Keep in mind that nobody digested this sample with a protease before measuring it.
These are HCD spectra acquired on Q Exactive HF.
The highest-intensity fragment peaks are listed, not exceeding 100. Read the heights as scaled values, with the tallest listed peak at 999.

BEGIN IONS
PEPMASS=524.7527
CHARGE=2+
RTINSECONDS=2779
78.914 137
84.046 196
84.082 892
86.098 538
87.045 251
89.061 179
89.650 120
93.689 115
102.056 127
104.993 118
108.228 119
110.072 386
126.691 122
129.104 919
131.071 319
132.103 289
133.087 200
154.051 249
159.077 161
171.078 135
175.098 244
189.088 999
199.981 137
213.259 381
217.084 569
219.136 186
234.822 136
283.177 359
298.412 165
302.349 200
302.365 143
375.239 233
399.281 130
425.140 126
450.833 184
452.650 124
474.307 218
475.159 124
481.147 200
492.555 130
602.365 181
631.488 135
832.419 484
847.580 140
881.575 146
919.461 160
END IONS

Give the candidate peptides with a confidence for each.
  SEDDQVSRL - 0.99

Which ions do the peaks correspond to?
* 84.046 = immonium E-18
* 86.098 = immonium L/I
* 102.056 = immonium E
* 132.103 = y1
* 189.088 = a2
* 217.084 = b2
* 375.239 = y3
* 474.307 = y4
* 602.365 = y5
* 832.419 = y7

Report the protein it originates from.
UDP-glucose 6-dehydrogenase (UGDH, O60701), residues 386 to 394.

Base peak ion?
Assignment for m/z 189.088: a2, i.e. the first 2 residues (SE), charge 1+, minus CO.

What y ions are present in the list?
y1, y3, y4, y5 and y7.

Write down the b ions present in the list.
b2.